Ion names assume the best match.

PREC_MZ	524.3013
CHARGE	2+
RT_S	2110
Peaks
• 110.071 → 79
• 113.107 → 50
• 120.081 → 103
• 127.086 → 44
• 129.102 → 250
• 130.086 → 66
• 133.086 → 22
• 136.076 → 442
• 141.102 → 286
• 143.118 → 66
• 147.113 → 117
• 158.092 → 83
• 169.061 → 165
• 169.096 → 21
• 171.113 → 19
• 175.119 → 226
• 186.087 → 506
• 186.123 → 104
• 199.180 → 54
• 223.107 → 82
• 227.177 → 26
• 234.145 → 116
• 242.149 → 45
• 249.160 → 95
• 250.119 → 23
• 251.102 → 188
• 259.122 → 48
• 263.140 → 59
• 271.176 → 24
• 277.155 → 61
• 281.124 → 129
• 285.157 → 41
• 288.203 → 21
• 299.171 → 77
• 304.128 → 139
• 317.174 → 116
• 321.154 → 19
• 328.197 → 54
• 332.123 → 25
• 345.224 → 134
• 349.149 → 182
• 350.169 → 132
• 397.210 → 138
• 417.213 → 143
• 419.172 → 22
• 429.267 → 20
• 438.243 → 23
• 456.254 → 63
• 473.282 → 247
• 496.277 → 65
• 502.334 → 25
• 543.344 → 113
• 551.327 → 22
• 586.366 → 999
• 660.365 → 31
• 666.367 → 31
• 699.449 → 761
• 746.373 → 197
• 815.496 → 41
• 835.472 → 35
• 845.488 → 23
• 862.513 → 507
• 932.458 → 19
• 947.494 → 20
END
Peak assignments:
175.119,y1
288.203,y2
345.224,y3
473.282,y4
586.366,y5
699.449,y6
862.513,y7
186.087,b2
349.149,b3
271.176,y2-NH3
328.197,y3-NH3
456.254,y4-NH3
845.488,y7-NH3
169.061,b2-NH3
332.123,b3-NH3
158.092,a2
321.154,a3
143.118,int(GL-CO)
171.113,int(GL)
199.180,int(II-CO)
227.177,int(II)
242.149,int(IQ)
249.160,int(YI-CO)
277.155,int(YI)
299.171,int(IQG)
136.076,imm(Y)
First choice: ANYIIQGLR, 99%
Modified residues: none; Formula: C47H78N14O13; Monoisotopic mass: 1046.5873 Da; Bond coverage: 7 of 8; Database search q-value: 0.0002; Organism: Apis mellifera

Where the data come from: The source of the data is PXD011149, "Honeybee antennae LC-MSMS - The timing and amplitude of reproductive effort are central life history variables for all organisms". organism=Apis mellifera. Protein cleavage by trypsin. Instrument of acquisition: Q Exactive.